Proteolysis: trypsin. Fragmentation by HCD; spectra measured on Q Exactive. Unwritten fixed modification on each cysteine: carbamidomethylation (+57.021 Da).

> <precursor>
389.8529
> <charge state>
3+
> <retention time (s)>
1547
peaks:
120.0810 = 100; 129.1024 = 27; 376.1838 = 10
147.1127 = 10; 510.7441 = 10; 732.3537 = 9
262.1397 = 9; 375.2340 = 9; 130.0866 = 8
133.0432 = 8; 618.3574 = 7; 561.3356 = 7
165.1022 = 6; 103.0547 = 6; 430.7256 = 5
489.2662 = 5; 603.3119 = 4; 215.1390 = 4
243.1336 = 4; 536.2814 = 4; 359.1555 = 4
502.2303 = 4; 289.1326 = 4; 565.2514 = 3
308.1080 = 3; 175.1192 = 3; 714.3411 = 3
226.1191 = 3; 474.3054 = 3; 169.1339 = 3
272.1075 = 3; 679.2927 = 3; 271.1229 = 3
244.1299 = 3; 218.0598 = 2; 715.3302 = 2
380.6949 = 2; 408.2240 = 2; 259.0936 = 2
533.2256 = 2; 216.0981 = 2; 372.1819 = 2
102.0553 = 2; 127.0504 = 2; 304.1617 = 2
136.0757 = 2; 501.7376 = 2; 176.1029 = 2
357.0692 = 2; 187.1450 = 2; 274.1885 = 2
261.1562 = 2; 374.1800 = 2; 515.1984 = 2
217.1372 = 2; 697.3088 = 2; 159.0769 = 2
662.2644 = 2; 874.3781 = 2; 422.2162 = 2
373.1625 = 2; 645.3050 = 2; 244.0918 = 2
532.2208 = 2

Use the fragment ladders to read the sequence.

Precursor: m/z 389.8529; charge: 3+; neutral mass: 1166.537 Da.

From a start of water plus a proton (19.018), the y ions read from the C-terminal end:
y1 147.1127: +128.0949 = K
y2 262.1397: +115.0270 = D
y3 376.1838: +114.0441 = N
y4 489.2662: +113.0824 = L/I
y5 603.3119: +114.0457 = N
y6 732.3537: +129.0418 = E
From: last y ion; to: whole peptide (MH+); difference: 435.19 = a gap, not read here

The b-ion series, read from the N-terminus, with a start of 1.007 (one proton):
b2 308.1080: +307.1007 = a gap, perhaps C(+57.02) + F
b4 565.2514: +257.1434 = a gap, perhaps E + K, or R + T
b5 679.2927: +114.0413 = N

Joining the ladders at b 308.1080 and y 732.3537: 128.09 = K

Sequence with mass gaps: <307.1007>KENLNDK. L stands for leucine or isoleucine, which have the same mass.

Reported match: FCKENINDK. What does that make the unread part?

FC[Carbamidomethyl] accounts for the 307.1007 gap (calc. 307.099).
Calculated mass 1166.539 Da; observed 1166.537 Da.

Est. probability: 0.99
Fragment annotation: 102.0553: immonium E, 120.0810: immonium F, 129.1024: y1-H2O+, 130.0866: y1-NH3+, 133.0432: immonium C(cam), 147.1127: y1+, 216.0981: internal EN-CO, 244.0918: internal EN, 244.1299: y2-H2O+, 262.1397: y2+, 289.1326: internal CK, 308.1080: b2+, 359.1555: y3-NH3+, 376.1838: y3+, 422.2162: y7-NH3++, 430.7256: y7++, 489.2662: y4+, 501.7376: y8-H2O++, 502.2303: y8-NH3++, 510.7441: y8++, 532.2208: internal CKEN, 565.2514: b4+, 603.3119: y5+, 662.2644: b5-NH3+, 679.2927: b5+, 714.3411: y6-H2O+, 715.3302: y6-NH3+, 732.3537: y6+
Apparently also in the isolation window: CGSVTVR, charge 2, m/z 389.70; its peaks: 175.1192: y1+, 218.0598: b2+, 274.1885: y2+, 375.2340: y3+, 474.3054: y4+, 561.3356: y5+, 618.3574: y6+